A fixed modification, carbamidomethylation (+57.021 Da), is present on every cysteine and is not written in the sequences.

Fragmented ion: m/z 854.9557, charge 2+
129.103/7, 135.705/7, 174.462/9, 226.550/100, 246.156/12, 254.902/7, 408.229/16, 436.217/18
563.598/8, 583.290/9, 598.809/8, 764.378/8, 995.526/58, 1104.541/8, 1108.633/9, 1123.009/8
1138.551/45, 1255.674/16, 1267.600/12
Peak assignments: 246.156 (y(2)); 436.217 (b(5)-H2O); 583.290 (b(6)-H2O); 995.526 (y(10)); 1108.633 (y(11)); 1255.674 (y(12))
Match: EPAGVFLPGVPANVDAR
Reliability: 0.90
Theoretical neutral mass: 1707.8944 Da
Precursor mass error: +1.4 ppm
Bonds covered: 4 of 16
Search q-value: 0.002
Observed mass: 1707.897 Da
Residues the ladder does not order: E1-V5, P8-D15, A16-R17

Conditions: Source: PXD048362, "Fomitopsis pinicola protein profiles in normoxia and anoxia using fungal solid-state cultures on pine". Organism of origin: Fomitopsis pinicola. The enzyme used for digestion was trypsin. MS used: Orbitrap Exploris 480.